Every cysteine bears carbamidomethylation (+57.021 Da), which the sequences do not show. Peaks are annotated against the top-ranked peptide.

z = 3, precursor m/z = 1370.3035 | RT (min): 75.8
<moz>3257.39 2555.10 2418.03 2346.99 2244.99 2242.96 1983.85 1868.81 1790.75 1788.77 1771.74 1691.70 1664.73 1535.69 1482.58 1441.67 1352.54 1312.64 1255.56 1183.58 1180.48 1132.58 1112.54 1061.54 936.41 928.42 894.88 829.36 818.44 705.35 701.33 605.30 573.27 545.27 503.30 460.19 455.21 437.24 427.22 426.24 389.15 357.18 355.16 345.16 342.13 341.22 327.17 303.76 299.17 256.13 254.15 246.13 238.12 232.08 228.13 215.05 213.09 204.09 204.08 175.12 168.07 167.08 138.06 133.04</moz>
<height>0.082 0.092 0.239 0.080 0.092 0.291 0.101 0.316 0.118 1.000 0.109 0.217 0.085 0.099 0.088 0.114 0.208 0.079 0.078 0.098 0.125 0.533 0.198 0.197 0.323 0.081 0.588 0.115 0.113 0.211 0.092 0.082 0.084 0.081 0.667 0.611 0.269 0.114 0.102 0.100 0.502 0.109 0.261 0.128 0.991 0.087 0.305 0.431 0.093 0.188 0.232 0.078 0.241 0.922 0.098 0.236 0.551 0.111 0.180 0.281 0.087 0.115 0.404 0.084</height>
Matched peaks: y16 1788.77, int. PDE 342.13, y8-NH3++ 460.19, y16++ 894.88, y8 936.41, int. PSAA 327.17, y20 2242.96, int. PDEI 455.21, int. PSA-H2O 238.12, y15 1691.70, y12 1352.54, b11 1112.54, int. PSA 256.13, y10 1180.48, b14 1441.67, int. EIPP 437.24, y16-NH3 1771.74, int. PSAAV 426.24, int. GLG 228.13, b12 1183.58, b4 341.22, b13 1312.64
Assignment: LGLGIDEDEVAAEEPSAAVPDEIPPLEGDEDASRMEEVD
Confidence: fairly high
Calculated monoisotopic mass: 4107.8478 Da | Share of listed intensity explained: 42% | Residues the ladder does not order: L1-G4, I5-A11, P15-V19, P20-I23, P25-E27, G28-D29, E30-D31, A32-D39

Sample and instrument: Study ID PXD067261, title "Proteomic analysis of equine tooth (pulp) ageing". The sample derives from Equus caballus. Sample details: material: dental pulp of cheek tooth; extract: guanidine hydrochloride extract. The protease used was trypsin. Data acquired on Q Exactive HF.